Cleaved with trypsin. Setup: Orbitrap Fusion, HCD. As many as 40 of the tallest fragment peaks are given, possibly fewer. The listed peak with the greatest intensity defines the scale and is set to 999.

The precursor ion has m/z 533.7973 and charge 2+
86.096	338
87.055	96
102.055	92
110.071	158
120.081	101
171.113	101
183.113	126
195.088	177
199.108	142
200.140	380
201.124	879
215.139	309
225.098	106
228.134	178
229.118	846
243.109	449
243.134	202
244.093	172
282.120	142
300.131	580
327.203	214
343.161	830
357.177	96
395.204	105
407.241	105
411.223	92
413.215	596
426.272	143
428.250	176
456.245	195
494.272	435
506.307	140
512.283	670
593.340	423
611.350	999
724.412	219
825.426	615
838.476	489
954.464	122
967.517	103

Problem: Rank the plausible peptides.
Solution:
1) VENIVVIGHS, 0.99

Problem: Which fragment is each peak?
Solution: 86.10 is immonium L/I, 87.06 is immonium N, 102.06 is immonium E, 110.07 is immonium H, 171.11 is internal IG, 195.09 is internal GH, 200.14 is internal NI-CO, 201.12 is a2, 225.10 is y2-H2O, 228.13 is internal NI, 229.12 is b2, 243.11 is y2, 244.09 is internal EN, 282.12 is y3-H2O, 300.13 is y3, 327.20 is internal NIV, 343.16 is b3, 357.18 is internal ENI, 395.20 is y4-H2O, 407.24 is internal VIGH, 413.22 is y4, 426.27 is internal NIVV, 428.25 is a4, 456.25 is b4, 494.27 is y5-H2O, 512.28 is y5, 593.34 is y6-H2O, 611.35 is y6, 838.48 is y8, 967.52 is y9

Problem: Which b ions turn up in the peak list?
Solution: b2, b3 and b4.

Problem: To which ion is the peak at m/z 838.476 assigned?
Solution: m/z 838.476 corresponds to y8, i.e. the last 8 residues (NIVVIGHS), charge 1+.